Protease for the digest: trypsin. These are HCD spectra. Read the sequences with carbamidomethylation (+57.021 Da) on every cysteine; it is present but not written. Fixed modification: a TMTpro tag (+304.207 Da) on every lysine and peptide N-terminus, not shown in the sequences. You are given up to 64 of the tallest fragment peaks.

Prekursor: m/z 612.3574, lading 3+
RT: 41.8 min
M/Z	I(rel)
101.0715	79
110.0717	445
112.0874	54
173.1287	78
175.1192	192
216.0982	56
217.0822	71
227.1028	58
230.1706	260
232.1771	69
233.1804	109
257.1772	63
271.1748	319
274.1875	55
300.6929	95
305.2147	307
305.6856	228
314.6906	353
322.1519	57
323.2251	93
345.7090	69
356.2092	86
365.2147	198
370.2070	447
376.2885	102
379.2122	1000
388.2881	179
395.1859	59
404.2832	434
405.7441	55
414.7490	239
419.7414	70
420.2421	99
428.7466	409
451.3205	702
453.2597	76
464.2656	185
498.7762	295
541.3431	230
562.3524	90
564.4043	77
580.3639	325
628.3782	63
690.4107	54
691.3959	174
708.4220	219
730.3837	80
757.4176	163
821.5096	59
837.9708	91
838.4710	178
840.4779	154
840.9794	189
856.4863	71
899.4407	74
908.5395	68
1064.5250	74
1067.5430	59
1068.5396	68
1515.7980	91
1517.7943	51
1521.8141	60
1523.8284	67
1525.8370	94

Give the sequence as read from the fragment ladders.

Precursor m/z = 612.3574, charge = 3+, neutral mass = 1834.050 Da.

y series | from C-terminus | start H2O + H+ (19.018):
y1 451.3205: +432.3027 = K(+304.21)
y2 580.3639: +129.0434 = E
y3 708.4220: +128.0581 = Q
y4 821.5096: +113.0876 = L/I
y5 908.5395: +87.0299 = S
Taking the last y ion from MH+ leaves 926.52 = a gap of unknown composition

In the b series, reading runs from the N-terminus and begins at a proton (1.007):
b1 404.2832: +403.2759 = V with the terminal +304.21
b2 541.3431: +137.0599 = H
b3 628.3782: +87.0351 = S
b4 757.4176: +129.0394 = E
b5 856.4863: +99.0687 = V

Between the cleavages of b 856.4863 and y 908.5395, by the precursor mass: 71.04 = A

Peptide matched to the spectrum: VHSEVASLQEK, computed mass 1834.045 Da. These steps cannot tell L from I.

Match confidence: very high, 99%
Peak labels: 101.0715 -> imm(Q); 110.0717 -> imm(H); 217.0822 -> internal-SE; 271.1748 -> b2²⁺; 305.2147 -> intact tag; 305.6856 -> b3-H2O²⁺; 314.6906 -> b3²⁺; 345.7090 -> y3-H2O²⁺; 370.2070 -> b4-H2O²⁺; 376.2885 -> a1; 379.2122 -> b4²⁺; 404.2832 -> b1; 419.7414 -> b5-H2O²⁺; 428.7466 -> b5²⁺; 451.3205 -> y1; 464.2656 -> b6²⁺; 498.7762 -> b7-H2O²⁺; 541.3431 -> b2; 562.3524 -> y2-H2O; 580.3639 -> y2; 628.3782 -> b3; 690.4107 -> y3-H2O; 691.3959 -> y3-NH3; 708.4220 -> y3; 757.4176 -> b4; 821.5096 -> y4; 838.4710 -> b5-H2O; 856.4863 -> b5; 908.5395 -> y5